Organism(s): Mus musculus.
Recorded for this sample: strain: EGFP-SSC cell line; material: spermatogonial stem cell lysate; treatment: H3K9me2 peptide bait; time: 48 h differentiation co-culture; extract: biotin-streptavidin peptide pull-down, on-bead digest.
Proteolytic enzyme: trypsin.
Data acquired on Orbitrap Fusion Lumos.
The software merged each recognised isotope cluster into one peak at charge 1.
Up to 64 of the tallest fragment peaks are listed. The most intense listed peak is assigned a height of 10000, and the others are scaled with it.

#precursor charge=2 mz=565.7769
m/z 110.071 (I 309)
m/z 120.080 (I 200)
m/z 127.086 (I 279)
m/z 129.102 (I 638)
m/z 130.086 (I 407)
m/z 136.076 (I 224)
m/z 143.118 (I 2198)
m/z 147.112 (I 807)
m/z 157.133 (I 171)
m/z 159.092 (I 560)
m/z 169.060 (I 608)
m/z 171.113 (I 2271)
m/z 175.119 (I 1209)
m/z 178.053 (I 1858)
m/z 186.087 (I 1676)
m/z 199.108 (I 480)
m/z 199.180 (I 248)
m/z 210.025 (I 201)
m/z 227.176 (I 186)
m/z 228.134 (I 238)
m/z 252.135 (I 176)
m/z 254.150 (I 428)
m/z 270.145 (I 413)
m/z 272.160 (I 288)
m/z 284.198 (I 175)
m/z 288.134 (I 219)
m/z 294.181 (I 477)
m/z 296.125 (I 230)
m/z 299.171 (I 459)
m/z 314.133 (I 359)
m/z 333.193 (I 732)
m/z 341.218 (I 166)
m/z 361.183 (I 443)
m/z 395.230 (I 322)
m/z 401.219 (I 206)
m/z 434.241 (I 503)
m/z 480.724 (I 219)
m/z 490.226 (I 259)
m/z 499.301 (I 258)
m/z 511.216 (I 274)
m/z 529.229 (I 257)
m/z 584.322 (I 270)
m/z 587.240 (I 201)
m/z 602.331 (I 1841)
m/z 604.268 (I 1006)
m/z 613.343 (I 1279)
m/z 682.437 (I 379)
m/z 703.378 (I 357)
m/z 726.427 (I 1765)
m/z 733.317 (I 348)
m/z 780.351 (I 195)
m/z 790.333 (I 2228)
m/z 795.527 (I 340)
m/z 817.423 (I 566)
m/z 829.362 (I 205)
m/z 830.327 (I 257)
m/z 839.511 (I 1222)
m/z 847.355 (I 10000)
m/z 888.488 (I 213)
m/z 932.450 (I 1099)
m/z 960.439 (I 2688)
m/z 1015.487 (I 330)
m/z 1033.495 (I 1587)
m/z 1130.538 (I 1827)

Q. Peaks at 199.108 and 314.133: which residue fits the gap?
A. The separation is 115.025, consistent with aspartate (D) at residue mass 115.027.

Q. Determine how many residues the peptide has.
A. A total of 10 residues.

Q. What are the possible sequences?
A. PTDNTPATWK
Confidence: firm, 99%

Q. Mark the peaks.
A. 147.112 is y1; 333.193 is y2; 434.241 is y3; 602.331 is y5; 703.378 is y6; 817.423 is y7; 932.450 is y8; 1033.495 is y9; 199.108 is b2; 314.133 is b3; 529.229 is b5; 129.102 is y1-H2O; 130.086 is y1-NH3; 584.322 is y5-H2O; 1015.487 is y9-H2O; 296.125 is b3-H2O; 511.216 is b5-H2O; 780.351 is b8-H2O; 171.113 is a2; 252.135 is internal-TPA-H2O; 270.145 is internal-TPA; 159.092 is immonium W